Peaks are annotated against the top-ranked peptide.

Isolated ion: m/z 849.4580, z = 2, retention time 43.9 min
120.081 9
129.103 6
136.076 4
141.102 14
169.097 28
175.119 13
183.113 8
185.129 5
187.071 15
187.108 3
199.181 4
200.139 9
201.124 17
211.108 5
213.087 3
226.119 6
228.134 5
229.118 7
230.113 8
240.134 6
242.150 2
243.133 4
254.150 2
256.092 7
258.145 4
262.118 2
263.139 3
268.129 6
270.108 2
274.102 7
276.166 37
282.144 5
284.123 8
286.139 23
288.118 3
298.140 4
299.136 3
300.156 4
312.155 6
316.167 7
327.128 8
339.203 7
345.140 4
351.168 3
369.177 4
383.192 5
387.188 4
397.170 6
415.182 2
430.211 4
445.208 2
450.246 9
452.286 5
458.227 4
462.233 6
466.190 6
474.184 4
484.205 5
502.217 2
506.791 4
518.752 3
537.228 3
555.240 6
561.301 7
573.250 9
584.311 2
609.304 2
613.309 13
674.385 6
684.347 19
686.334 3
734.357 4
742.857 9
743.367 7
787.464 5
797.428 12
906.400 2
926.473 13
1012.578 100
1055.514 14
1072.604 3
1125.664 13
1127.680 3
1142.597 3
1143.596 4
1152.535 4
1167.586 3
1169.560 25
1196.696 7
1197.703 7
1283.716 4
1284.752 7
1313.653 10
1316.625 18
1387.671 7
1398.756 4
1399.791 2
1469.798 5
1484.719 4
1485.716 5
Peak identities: y1 +R (175.12) | y2 +T (276.17) | y4 +AD (462.23) | y5 +V (561.30) | y6 +L (674.39) | y7 +L (787.46) | y9 +PQ (1012.58) | y9++ (506.79) | y10 +L (1125.66) | y11 +A (1196.70) | y12 +S (1283.72) | y13 +D (1398.76) | y14 +A (1469.80) | b2 +EV (229.12) | b3 +A (300.16) | b4 +D (415.18) | b5 +S (502.22) | b6 +A (573.25) | b7 +L (686.33) | y4-NH3 (445.21) | b2-H2O (211.11) | b3-H2O (282.14) | b4-H2O (397.17) | b5-H2O (484.21) | b6-H2O (555.24) | a2 (201.12) | a4 (387.19) | int. ADS-H2O (256.09) | int. ADT-H2O (270.11) | int. ADS (274.10) | int. VAD (286.14) | int. ADT (288.12) | int. LPQ (339.20) | int. ADSA (345.14) | int. LPQL (452.29) | y11 iso1 (1197.70)
ID: EVADSALPQLLVADTR [very strong, 99%]
Mods: none | Calculated monoisotopic mass: 1696.8996 Da | Error: +1.1 ppm | Explained intensity: 45% | Cleavages seen: 12 of 15 | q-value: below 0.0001 | Neutral mass: 1696.901 Da

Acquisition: Digestion of the proteins employed trypsin. Mass spectrometer used: Q Exactive.